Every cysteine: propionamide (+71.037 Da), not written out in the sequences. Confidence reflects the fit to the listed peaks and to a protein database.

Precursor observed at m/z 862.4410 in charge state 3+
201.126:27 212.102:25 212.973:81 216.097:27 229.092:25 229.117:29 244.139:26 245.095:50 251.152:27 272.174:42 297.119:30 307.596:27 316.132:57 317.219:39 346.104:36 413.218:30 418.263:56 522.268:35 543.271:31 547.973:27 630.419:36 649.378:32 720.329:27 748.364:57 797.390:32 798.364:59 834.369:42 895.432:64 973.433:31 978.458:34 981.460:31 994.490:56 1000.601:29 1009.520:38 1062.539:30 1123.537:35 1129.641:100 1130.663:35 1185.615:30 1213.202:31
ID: IHAEAPEFVEM[Oxidation]SVEQEILVTGIK [99%]
Modifications: oxidation on M11 | Chemical formula: C115H185N27O38S | Calculated mass: 2584.3095 Da | Precursor mass error: -3.2 ppm | Intensity explained: 42% | Backbone bonds with an ion: 11 of 22 | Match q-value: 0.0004 | Source protein: ATP synthase F(1) complex catalytic subunit beta, mitochondrial (ATP5F1B, P00829) | Position in protein: 166-188 | Precursor neutral mass: 2584.301 Da | Peptide ends: one end was not made by the enzyme
Peak annotations: 1129.641 (y10+) | 895.432 (b8+) | 748.364 (b7+) | 418.263 (y4+) | 994.490 (b9+) | 317.219 (y3+) | 630.419 (y6+) | 522.268 (b5+) | 1123.537 (b10+) | 978.458 (b17++) | 649.378 (y12-H2O++) | 1000.601 (y9+) | 229.117 (internal VE) | 251.152 (b2+) | 201.126 (y4-NH3++)

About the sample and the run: The sample comes from Bos taurus. Recorded for this sample: strain: German Holstein; material: kidney cortex and medulla; medium: total mixed ration, 15% crude protein. The digestion used trypsin. Acquired on Q Exactive HF.